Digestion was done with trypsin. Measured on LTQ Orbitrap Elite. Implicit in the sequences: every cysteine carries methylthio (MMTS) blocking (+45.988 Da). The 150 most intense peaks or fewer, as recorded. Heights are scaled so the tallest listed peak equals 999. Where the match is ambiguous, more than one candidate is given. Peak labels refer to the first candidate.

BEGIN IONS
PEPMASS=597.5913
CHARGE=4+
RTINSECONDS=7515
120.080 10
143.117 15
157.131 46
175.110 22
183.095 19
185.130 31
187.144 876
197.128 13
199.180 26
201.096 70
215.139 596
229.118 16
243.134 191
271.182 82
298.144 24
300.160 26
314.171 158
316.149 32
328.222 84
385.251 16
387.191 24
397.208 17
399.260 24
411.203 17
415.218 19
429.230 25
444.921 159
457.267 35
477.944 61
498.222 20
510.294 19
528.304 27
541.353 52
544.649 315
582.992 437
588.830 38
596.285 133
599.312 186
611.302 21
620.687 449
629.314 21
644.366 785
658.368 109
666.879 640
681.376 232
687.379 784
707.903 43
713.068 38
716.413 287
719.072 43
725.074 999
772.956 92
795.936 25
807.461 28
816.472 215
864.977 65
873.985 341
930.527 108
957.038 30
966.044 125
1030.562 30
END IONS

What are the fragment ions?
185.130  int. AL
187.144  a2+
197.128  b2-H2O+
215.139  b2+
229.118  int. LD
243.134  int. LE
271.182  y4++
314.171  int. LEA
316.149  int. LDS
328.222  b3+
415.218  int. DSIV
444.921  y11+++
457.267  b4+
477.944  y12+++
510.294  b5-H2O+
528.304  b5+
541.353  y4+
544.649  y14+++
582.992  y15+++
620.687  y16+++
644.366  y17+++
658.368  y11-NH3++
666.879  y11++
687.379  y18+++
707.903  y12-NH3++
716.413  y12++
725.074  y19+++
772.956  y13++
816.472  y14++
864.977  y15-H2O++
873.985  y15++
930.527  y16++
957.038  y17-H2O++
966.044  y17++
1030.562  y18++

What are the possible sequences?
TLLEALDSIVPPQRPTDRPLR (confident, 99%)

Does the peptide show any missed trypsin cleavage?
No site was missed.

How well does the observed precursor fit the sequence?
Theoretical m/z = 597.5906, thus error = +1.2 ppm.

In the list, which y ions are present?
y4, y11, y12, y13, y14, y15, y16, y17, y18 and y19.

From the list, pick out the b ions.
b2, b3, b4 and b5.